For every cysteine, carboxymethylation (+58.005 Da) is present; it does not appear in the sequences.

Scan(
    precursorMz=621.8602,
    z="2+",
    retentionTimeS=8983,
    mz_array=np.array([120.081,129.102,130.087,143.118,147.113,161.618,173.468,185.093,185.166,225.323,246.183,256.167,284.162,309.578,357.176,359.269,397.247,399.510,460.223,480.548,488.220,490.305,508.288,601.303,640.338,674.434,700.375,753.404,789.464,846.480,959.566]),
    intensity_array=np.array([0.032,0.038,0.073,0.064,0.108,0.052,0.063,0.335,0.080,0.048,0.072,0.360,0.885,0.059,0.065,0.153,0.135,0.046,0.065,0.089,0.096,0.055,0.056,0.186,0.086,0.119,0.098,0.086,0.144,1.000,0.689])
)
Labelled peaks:
y8: 846.480
b3: 284.162
y9: 959.566
a3: 256.167
b2: 185.093
y3: 359.269
y7: 789.464
b4: 397.247
y6: 674.434
y1: 147.113
b7: 640.338
b8: 753.404
y1-NH3: 130.087
y2: 246.183
y4: 490.305
y1-H2O: 129.102
Proposed sequence: (+42.01)-AAVLGDALMLVK, probability 99%
Elemental formula: C56H99N13O16S
Share of listed intensity explained: 80%
Backbone bonds with an ion: 10 of 11
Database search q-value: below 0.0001
Residues whose order the peaks leave open: A1-A2

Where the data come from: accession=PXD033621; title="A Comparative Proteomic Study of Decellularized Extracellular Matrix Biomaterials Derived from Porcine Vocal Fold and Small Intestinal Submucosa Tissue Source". Derived from Sus scrofa. Sample details: material: vocal fold; treatment: decellularized. Protease for the digest: trypsin. Spectra were acquired on Orbitrap Fusion.